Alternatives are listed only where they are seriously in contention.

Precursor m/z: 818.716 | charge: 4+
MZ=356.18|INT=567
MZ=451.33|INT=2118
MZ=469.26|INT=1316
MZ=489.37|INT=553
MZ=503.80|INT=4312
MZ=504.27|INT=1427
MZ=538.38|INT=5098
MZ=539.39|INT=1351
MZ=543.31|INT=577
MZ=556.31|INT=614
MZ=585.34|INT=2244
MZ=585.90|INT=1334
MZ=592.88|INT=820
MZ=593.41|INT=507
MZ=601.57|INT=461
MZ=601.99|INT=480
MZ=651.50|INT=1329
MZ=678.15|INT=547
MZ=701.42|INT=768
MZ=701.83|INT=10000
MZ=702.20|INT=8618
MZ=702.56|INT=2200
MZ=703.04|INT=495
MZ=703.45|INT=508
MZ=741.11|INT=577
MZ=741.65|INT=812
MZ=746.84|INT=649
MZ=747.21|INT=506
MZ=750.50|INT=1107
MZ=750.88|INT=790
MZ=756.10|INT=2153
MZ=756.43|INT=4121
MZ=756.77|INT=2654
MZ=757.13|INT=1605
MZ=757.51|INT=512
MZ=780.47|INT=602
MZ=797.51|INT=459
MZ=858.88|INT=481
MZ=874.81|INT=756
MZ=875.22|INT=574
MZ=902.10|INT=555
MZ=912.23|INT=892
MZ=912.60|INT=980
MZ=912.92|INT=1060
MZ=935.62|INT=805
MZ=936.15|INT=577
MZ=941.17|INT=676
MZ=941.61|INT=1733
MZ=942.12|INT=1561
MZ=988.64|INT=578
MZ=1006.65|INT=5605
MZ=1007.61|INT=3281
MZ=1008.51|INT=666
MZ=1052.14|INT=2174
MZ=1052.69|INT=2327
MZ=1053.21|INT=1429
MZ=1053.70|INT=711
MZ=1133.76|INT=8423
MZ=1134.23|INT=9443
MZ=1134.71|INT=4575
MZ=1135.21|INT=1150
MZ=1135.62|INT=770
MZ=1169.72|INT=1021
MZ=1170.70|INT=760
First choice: [TMTpro]-LAPGTIVEVWK[TMTpro]DNAYPEELSK[TMTpro] (0.99)
Mods: a TMTpro tag on the N-terminus, a TMTpro tag on K11 and a TMTpro tag on K21; Calculated monoisotopic mass: 3270.8322 Da; Bond coverage: 9 of 20; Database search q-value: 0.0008; Precursor neutral mass: 3270.835 Da; Residues whose order the peaks leave open: L1-A2, P3-V9, W10-K11, D12-A14, P16-E17
Fragment matches: [(1133.76, "b(15)++"), (1006.65, "y(6)"), (538.38, "y(2)"), (503.80, "y(6)++"), (1007.61, "y(6) isotope"), (585.34, "y(7)++"), (1052.14, "b(14)++"), (451.33, "y(1)"), (539.39, "y(2) isotope"), (651.50, "y(3)"), (1169.72, "y(7)"), (592.88, "b(9)++"), (1170.70, "y(7) isotope"), (780.47, "y(4)"), (988.64, "y(6)-H2O"), (902.10, "b(11)++"), (489.37, "b(2)")]

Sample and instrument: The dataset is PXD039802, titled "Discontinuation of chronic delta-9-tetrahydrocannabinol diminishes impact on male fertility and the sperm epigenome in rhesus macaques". The origin of the sample is Macaca mulatta. The sample: run type: fraction series; material: seminal fluid; mixed conditions: pre-THC, moderate THC, heavy THC and post-discontinuation samples plus pooled reference. Protease used: trypsin. For these measurements the instrument was Orbitrap Fusion. Fragment tolerance: 0.5 m/z.